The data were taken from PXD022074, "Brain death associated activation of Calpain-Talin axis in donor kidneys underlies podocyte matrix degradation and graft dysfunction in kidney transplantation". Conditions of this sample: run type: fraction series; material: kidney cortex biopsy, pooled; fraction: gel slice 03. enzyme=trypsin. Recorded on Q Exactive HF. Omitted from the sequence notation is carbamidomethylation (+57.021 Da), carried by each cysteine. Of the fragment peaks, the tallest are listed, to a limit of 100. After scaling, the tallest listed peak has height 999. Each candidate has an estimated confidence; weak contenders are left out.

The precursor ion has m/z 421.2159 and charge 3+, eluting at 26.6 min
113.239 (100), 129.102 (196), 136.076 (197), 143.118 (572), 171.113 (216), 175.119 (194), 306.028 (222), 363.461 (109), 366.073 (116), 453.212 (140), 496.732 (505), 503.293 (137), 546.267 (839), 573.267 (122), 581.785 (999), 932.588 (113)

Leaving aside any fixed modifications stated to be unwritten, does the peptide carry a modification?
The answer is no.

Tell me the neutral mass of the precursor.
1260.626 Da [(m/z − 1.00728) × 3].

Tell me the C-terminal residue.
Arginine, symbol R.

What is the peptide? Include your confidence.
VAVSADRDCIR (prob. 0.99)

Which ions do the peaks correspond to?
a2 at 143.118; b2 at 171.113; y1 at 175.119; y7++ at 453.212; y8++ at 496.732; y9++ at 546.267; y10-NH3++ at 573.267; y10++ at 581.785

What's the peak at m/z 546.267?
m/z 546.267 is identified as y9++, representing the last 9 residues (VSADRDCIR), charge 2+.

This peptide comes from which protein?
Laminin subunit alpha-1 (LAMA1, P25391), residues 2118 to 2128.